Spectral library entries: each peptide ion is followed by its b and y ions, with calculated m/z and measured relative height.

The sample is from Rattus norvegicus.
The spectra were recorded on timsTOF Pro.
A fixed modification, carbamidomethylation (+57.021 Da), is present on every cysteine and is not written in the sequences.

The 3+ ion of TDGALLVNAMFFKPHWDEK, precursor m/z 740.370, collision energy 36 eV
217.082	16	b2
274.103	60	b3
276.155	4	y2
289.134	11	y4²⁺
345.140	7	b4
391.182	13	y3
406.190	18	y6²⁺
458.225	48	b5
470.238	15	y7²⁺
571.309	24	b6
577.262	29	y4
617.306	20	y9²⁺
670.377	9	b7
682.826	15	y10²⁺
714.321	17	y5
718.345	13	y11²⁺
753.395	9	b14²⁺
775.366	20	y12²⁺
811.373	64	y6
824.901	100	y13²⁺
855.457	8	b9
881.443	72	y14²⁺
937.985	76	y15²⁺
939.468	25	y7
973.503	44	y16²⁺
986.498	16	b10
1002.014	63	y17²⁺
1059.527	20	y18²⁺
1086.537	18	y8
1133.566	8	b11
1233.605	10	y9
1364.646	7	y10
1435.683	5	y11
1549.726	2	y12

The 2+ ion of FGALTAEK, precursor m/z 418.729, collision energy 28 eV
205.097	13	b2
276.134	18	b3
276.155	14	y2
347.193	43	y3
448.240	18	y4
561.303	14	b6
561.324	26	y5
632.361	23	y6
689.383	100	y7

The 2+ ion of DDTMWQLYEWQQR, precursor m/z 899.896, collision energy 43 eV
332.109	41	b3
431.236	61	y3
463.149	100	b4
617.315	29	y4
649.229	49	b5
746.358	52	y5
777.287	22	b6
890.371	63	b7
909.421	84	y6
1022.505	20	y7
1053.435	65	b8
1150.564	54	y8
1336.643	36	y9

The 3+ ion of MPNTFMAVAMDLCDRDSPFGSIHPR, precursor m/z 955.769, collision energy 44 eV
444.191	53	b4
591.260	8	b5
634.828	100	y11²⁺
666.368	47	y6
722.300	59	b6
772.357	59	y13²⁺
793.337	51	b7
828.899	86	y14²⁺
886.413	64	y15²⁺
892.406	43	b8
934.894	43	b16²⁺
951.933	68	y16²⁺
987.451	69	y17²⁺
997.521	60	y9
1036.986	71	y18²⁺
1072.504	80	y19²⁺
1112.548	39	y10
1128.981	65	b20²⁺
1138.024	62	y20²⁺
1211.559	57	y21²⁺
1319.104	41	y23²⁺

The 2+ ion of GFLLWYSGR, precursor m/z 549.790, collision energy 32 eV
318.181	83	b3
319.172	72	y3
431.265	67	b4
482.236	81	y4
668.315	56	y5
781.399	100	y6
894.483	8	y7